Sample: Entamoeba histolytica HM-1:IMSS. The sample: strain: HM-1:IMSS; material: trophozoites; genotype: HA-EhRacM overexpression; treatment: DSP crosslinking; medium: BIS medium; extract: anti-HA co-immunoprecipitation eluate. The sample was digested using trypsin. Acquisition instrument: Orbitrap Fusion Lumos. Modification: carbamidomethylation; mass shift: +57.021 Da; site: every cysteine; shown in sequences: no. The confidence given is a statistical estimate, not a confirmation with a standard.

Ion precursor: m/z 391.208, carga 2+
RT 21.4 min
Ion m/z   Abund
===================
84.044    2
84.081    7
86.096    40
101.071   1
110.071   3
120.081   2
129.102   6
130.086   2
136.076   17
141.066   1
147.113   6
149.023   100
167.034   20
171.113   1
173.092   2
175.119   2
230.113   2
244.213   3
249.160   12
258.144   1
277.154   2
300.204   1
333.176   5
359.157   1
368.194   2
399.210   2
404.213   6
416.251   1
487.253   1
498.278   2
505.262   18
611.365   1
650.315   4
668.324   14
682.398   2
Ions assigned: 147.11 -> y1 | 333.18 -> y3 | 404.21 -> y4 | 505.26 -> y5 | 668.32 -> y6 | 277.15 -> b2 | 129.10 -> y1-H2O | 130.09 -> y1-NH3 | 258.14 -> y2-H2O | 487.25 -> y5-H2O | 650.32 -> y6-H2O | 249.16 -> a2 | 173.09 -> internal TA | 230.11 -> internal TAG | 359.16 -> internal TAGE | 84.04 -> imm. E-H2O | 84.08 -> imm. K-NH3 | 86.10 -> imm. L/I | 136.08 -> imm. Y
Candidates:
1) IYTAGEK (firm)
Backbone bonds with an ion: 5 of 6
Neutral mass: 780.401 Da
Stretches of unproven order: G5-E6